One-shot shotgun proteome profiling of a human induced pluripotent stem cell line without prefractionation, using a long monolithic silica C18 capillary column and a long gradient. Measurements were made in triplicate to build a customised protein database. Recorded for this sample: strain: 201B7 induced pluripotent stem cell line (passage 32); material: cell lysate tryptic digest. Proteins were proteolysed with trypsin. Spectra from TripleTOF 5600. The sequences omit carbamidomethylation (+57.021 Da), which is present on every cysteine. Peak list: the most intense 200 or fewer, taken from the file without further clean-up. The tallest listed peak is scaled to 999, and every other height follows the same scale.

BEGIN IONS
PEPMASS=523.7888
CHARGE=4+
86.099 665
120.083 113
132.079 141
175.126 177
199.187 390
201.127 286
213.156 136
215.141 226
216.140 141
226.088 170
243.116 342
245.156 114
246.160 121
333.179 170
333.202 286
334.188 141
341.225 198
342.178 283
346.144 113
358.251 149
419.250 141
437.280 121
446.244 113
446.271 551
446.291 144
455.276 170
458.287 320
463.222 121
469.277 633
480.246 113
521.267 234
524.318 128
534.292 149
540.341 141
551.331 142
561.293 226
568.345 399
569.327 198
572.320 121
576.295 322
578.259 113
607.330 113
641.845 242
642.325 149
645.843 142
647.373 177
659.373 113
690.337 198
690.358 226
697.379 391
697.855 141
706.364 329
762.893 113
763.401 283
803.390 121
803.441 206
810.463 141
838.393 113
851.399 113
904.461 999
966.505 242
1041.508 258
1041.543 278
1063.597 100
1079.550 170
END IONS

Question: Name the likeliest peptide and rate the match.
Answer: LINQVLELQHTLEDLSAR
Match probability: 99%

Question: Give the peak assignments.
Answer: 904.461 -> y8, 86.099 -> imm L/I, 469.277 -> b4, 446.271 -> y4, 568.345 -> b5, 706.364 -> y12^2, 576.295 -> y10-H2O^2, 342.178 -> int(NQV), 1041.543 -> y9, 641.845 -> y11^2, 521.267 -> y9^2, 561.293 -> y5, 803.441 -> y7, 690.337 -> y6, 697.855 -> y12-NH3^2, 810.463 -> b7, 246.160 -> y2, 762.893 -> y13^2